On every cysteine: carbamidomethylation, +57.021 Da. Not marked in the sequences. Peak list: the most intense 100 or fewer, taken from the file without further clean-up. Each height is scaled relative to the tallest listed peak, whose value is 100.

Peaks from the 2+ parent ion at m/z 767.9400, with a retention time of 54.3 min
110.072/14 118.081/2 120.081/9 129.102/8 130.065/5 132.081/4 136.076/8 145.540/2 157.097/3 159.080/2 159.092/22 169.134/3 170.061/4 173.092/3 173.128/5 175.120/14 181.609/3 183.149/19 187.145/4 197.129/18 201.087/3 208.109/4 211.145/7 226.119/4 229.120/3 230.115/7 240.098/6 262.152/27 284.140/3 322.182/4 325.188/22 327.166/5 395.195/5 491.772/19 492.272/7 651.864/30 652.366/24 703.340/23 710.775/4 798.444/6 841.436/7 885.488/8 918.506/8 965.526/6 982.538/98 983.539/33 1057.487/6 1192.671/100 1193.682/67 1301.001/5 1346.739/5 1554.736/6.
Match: ITQPLPSSYLIFR, probability 99%
Modifications: none; Monoisotopic mass: 1533.8555 Da; Explained intensity: 72%; Protein match: Oxysterol-binding protein-related protein 5 (OSBPL5, Q9H0X9); Taxon: Homo sapiens; Residues whose order the peaks leave open: I1-Q3, P4-L5, S8-I11
Assignments: y10 1192.67, y8 982.54, y10 13C 1193.68, y8 13C 983.54, y11-H2O^2 651.86, y11-H2O^2 13C 652.37, b3-H2O 325.19, int PL-CO 183.15, y8^2 491.77, b2-H2O 197.13, y1 175.12, imm. F 120.08, y7 885.49, imm. Y 136.08, int PL 211.15, y8^2 13C 492.27, int TQ 230.12, y6 798.44, int TQP 327.17, y2 322.18, a2 187.15, int QP 226.12

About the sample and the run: The sample is from Homo sapiens. MS/MS fragmentation: HCD.